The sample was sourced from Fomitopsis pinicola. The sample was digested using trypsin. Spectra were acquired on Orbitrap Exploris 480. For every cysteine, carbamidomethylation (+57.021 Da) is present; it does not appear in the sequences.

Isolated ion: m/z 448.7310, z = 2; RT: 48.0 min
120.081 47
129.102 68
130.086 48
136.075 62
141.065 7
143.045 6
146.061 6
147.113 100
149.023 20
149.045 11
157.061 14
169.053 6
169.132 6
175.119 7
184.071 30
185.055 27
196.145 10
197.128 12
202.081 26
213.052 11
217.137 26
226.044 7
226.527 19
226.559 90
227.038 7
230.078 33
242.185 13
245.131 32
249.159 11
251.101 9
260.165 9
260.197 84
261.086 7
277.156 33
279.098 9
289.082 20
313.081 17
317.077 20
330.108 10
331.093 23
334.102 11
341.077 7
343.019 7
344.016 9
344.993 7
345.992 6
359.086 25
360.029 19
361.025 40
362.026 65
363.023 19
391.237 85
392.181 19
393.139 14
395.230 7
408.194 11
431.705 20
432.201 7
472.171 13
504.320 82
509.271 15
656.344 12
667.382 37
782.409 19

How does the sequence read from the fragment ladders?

The neutral mass calculated from the precursor m/z 448.7310 and charge 2+ is 895.447 Da.

y-ion ladder, read starting at the C-terminus, from H2O plus a proton (19.018):
y1 147.113: +128.095 = K
y2 260.197: +113.084 = L/I
y3 391.237: +131.040 = M
y4 504.320: +113.083 = L/I
y5 667.382: +163.062 = Y
y6 782.409: +115.027 = D
Intact peptide (MH+) less the final y ion: 114.05 = N

Reading from the N-terminal end, the b series starts at a proton (1.007):
b2 230.078: +229.071 = maybe D + N; order not shown
b3 393.139: +163.061 = Y

Calculated mass 895.447 Da; matched peptide NDYLMLK. Telling L from I takes more than these masses.

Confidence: secure, 99%
Marked peaks: 129.10 -> y(1)-H2O, 130.09 -> y(1)-NH3, 136.08 -> imm(Y), 147.11 -> y(1), 202.08 -> a(2), 213.05 -> b(2)-NH3, 230.08 -> b(2), 242.19 -> y(2)-H2O, 260.20 -> y(2), 391.24 -> y(3), 392.18 -> internal DYL, 393.14 -> b(3), 408.19 -> internal YLM, 504.32 -> y(4), 667.38 -> y(5), 782.41 -> y(6)